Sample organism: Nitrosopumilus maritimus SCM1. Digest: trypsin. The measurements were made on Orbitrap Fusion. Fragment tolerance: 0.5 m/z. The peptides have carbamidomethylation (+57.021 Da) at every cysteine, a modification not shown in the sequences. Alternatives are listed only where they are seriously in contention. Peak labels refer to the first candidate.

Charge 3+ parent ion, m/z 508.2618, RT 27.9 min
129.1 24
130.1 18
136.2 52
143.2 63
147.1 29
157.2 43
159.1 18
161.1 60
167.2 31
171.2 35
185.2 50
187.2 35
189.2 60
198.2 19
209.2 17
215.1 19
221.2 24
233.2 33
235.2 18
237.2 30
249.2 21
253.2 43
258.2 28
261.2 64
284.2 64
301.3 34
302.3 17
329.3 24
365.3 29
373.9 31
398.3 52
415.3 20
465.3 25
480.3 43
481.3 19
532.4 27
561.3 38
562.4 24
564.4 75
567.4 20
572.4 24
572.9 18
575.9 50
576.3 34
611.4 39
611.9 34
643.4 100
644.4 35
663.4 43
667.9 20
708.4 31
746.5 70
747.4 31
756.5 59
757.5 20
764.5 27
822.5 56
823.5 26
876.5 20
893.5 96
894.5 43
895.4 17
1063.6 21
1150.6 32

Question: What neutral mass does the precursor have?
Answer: The neutral mass is 1521.764 Da, from (m/z − 1.00728) × 3.

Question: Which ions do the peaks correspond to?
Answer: 147.1 is y1+; 261.2 is y2+; 398.3 is y3+; 561.3 is y4+; 708.4 is y5+; 822.5 is y6+; 893.5 is y7+; 1063.6 is y9+; 532.4 is y9++; 1150.6 is y10+; 575.9 is y10++; 611.4 is y11++; 667.9 is y12++; 189.2 is b2+; 129.1 is y1-H2O+; 876.5 is y7-NH3+; 171.2 is b2-H2O+; 284.2 is b3-H2O+; 161.1 is a2+; 136.2 is immonium Y; 823.5 is y6+ M+1; 894.5 is y7+ M+1

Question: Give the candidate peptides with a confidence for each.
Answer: STLASGLANFYHNK
Conf.: 99%

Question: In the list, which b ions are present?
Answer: b2.

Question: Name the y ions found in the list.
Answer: y1, y2, y3, y4, y5, y6, y7, y9, y10, y11 and y12.

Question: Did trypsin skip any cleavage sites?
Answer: No, none.